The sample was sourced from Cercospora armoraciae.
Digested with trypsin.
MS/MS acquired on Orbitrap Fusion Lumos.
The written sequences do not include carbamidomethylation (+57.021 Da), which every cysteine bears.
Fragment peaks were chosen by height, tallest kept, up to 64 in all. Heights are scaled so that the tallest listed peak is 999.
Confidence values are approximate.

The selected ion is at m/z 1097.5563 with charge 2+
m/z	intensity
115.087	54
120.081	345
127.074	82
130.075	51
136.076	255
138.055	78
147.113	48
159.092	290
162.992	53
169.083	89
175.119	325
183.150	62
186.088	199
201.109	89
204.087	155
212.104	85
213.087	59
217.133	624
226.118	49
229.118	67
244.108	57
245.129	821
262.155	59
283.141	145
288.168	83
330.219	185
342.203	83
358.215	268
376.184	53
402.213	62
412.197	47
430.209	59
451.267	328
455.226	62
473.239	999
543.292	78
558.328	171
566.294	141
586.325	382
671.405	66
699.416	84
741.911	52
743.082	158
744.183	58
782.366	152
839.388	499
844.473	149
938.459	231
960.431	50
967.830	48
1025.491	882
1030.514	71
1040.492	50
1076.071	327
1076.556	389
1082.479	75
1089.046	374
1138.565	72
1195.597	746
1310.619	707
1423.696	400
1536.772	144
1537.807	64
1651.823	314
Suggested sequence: GQPFIDLIDGISVGSEDLYR
Confidence: confident, 99%
Other possibilities: none
Modified residues: none
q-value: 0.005
Cleavage: one end was not made by the enzyme
Ions assigned: immonium F (120.08), immonium Y (136.08), y1 (175.12), b2 (186.09), internal PF-CO (217.13), internal QP (226.12), internal ID (229.12), internal PF (245.13), b3 (283.14), internal IDL (342.20), internal PFI (358.22), internal FID (376.18), a4 (402.21), b4-H2O (412.20), b4 (430.21), y3 (451.27), internal PFID (473.24), b5 (543.29), y4 (566.29), internal PFIDL (586.33), y6 (782.37), y7 (839.39), y8 (938.46), y9 (1025.49), parent-NH3++ (1089.05), y10 (1138.57), y11 (1195.60), y12 (1310.62), y13 (1423.70), y15 (1651.82)